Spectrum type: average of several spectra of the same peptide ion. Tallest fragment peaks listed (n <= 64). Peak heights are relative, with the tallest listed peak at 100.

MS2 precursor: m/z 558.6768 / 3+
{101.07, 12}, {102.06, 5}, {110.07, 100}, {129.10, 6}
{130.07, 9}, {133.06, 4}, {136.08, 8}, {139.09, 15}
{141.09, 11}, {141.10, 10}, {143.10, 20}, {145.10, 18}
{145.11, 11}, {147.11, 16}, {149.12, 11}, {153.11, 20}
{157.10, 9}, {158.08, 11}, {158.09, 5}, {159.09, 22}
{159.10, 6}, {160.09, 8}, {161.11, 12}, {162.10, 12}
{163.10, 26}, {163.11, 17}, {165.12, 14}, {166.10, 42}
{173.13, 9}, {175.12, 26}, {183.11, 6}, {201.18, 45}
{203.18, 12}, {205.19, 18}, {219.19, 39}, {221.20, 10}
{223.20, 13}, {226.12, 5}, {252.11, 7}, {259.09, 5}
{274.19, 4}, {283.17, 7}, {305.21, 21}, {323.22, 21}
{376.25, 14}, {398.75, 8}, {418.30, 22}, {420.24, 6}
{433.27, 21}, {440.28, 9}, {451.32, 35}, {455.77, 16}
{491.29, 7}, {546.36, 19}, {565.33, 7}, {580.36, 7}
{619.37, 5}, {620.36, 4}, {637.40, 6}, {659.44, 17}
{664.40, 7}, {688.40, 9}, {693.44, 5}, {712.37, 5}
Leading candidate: [+304.2054]-QLLHNALEK[+304.2054] (99%)
Mods: an iTRAQ 8-plex tag on the N-terminus and an iTRAQ 8-plex tag on K9; Molecular formula: C61[13C]14H128N20[15N]2O20; Intensity explained: 29%; Bonds covered: 8 of 8; Organism: Escherichia coli
Assigned peaks: y1 at 451.32 | y2 at 580.36 | y3 at 693.44 | b1 at 433.27 | b2 at 546.36 | b3 at 659.44 | b4 2+ at 398.75 | b5 2+ at 455.77 | b6 2+ at 491.29 | immonium Q at 101.07 | immonium E at 102.06 | immonium H at 110.07 | intact tag at 305.21

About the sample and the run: The origin of the sample is Escherichia coli. The data were collected using HCD fragmentation.